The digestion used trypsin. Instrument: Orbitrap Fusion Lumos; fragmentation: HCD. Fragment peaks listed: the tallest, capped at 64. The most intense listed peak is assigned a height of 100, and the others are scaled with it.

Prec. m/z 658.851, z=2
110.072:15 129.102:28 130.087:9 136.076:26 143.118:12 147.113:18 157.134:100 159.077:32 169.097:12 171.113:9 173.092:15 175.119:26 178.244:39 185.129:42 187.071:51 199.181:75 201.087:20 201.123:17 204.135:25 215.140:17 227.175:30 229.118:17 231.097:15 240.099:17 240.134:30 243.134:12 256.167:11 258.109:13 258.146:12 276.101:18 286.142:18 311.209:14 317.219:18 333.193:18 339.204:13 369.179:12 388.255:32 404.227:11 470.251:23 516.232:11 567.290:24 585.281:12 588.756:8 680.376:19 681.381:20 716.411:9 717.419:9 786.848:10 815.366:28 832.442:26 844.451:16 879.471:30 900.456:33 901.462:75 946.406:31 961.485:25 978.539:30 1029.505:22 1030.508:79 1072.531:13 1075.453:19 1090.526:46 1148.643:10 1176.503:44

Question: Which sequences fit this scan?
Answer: LLEEDDTIAIGK
Match confidence: 99%

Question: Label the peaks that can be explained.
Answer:
  129.102 y1-H2O
  130.087 y1-NH3
  147.113 y1
  199.181 a2
  204.135 y2
  227.175 b2
  317.219 y3
  388.255 y4
  717.419 y7
  832.442 y8
  961.485 y9
  1090.526 y10
Probable second peptide in the scan: ALAEQEGVTEMTEDHWK [z=3] - b2 185.129, b3 256.167, y2 333.193, y3 470.251, y4 585.281, y6 815.366, y7 946.406, y8 1075.453, y9 1176.503